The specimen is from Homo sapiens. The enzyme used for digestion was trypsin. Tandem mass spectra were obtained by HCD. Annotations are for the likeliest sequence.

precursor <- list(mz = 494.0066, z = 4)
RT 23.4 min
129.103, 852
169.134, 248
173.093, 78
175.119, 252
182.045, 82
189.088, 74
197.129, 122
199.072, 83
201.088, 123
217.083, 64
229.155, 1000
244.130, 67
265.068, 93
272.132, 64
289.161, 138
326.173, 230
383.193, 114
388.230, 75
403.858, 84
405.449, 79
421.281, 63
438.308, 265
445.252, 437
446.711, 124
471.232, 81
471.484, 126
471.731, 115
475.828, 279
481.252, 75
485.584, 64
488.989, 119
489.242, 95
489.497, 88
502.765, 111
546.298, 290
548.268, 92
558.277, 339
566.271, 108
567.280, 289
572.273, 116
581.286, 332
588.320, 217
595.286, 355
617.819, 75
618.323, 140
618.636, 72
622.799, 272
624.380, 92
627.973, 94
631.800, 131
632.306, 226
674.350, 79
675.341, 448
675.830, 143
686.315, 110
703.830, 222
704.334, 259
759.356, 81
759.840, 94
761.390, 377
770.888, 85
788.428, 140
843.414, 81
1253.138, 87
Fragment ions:
175.12 y1 +R
289.16 y2 +N
388.23 y3 +V
445.25 y4 +G
546.30 y5 +T
674.35 y6 +Q
761.39 y7 +S
502.77 y9++ +DK
567.28 y10++ +E
631.80 y11++ +E
703.83 y13++ +GS
438.31 b4
624.38 b6 +EG
272.13 y2-NH3
558.28 y10-H2O++
622.80 y11-H2O++
759.84 y14-NH3++
421.28 b4-NH3
489.50 precursor-H2O++++
326.17 internal PVE
383.19 internal PVEG
704.33 y13++ M+1
Sequence: KLPVEGSEEDKSQTGVNR
Probability correct: 0.99
PTMs: none | Calculated mass: 1971.9861 Da | Matched intensity: 38% | Bond coverage: 13 of 17 | Taxon: Homo sapiens